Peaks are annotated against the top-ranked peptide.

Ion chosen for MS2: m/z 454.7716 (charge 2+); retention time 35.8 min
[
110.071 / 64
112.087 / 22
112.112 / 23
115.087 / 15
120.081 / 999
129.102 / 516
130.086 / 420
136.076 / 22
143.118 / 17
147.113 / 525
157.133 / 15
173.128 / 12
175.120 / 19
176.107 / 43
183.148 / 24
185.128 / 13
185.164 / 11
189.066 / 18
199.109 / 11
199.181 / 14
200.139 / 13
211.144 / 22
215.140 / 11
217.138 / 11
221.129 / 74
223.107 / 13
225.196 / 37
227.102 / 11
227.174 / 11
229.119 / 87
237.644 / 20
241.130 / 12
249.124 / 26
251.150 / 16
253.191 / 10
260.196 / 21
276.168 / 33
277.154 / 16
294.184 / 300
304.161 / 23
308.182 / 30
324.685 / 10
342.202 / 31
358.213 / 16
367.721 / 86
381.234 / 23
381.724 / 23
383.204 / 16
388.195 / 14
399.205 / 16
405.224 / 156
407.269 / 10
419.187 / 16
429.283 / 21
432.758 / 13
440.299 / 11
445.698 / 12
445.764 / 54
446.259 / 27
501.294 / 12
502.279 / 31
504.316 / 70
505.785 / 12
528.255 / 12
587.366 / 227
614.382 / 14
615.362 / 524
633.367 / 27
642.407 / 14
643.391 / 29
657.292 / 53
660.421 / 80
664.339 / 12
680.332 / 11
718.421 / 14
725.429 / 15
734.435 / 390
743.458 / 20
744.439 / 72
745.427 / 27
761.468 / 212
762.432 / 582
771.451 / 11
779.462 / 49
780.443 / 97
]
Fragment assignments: 147.113 is y1 | 294.184 is y2 | 407.269 is y3 | 504.316 is y4 | 660.421 is y5 | 761.468 is y6 | 381.234 is y6^2 | 249.124 is b2 | 405.224 is b3 | 502.279 is b4 | 615.362 is b5 | 308.182 is b5^2 | 762.432 is b6 | 381.724 is b6^2 | 129.102 is y1-H2O | 130.086 is y1-NH3 | 277.154 is y2-NH3 | 643.391 is y5-NH3 | 743.458 is y6-H2O | 744.439 is y6-NH3 | 388.195 is b3-NH3 | 221.129 is a2 | 587.366 is a5 | 734.435 is a6 | 445.764 is parent-H2O^2 | 446.259 is parent-NH3^2 | 183.148 is PL-CO internal | 211.144 is PL internal | 358.213 is PLF internal | 112.087 is imm. R-NH3 | 120.081 is imm. F
Candidate sequences:
1) FTRPLFK | confident, 99%
Mods: none; Theoretical neutral mass: 907.5280 Da; Bond coverage: 6 of 6; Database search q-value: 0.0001; Source protein: Leukotriene A-4 hydrolase (Lta4h, P30349); Taxon: Rattus norvegicus; Measured neutral mass: 907.529 Da; Order not fixed by the main ion series: none

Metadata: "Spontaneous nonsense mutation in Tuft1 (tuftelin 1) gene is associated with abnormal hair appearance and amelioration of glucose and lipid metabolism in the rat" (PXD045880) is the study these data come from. The sample comes from Rattus norvegicus. Peptides were generated by digestion with trypsin. Mass spectrometer Orbitrap Exploris 480, fragmentation HCD.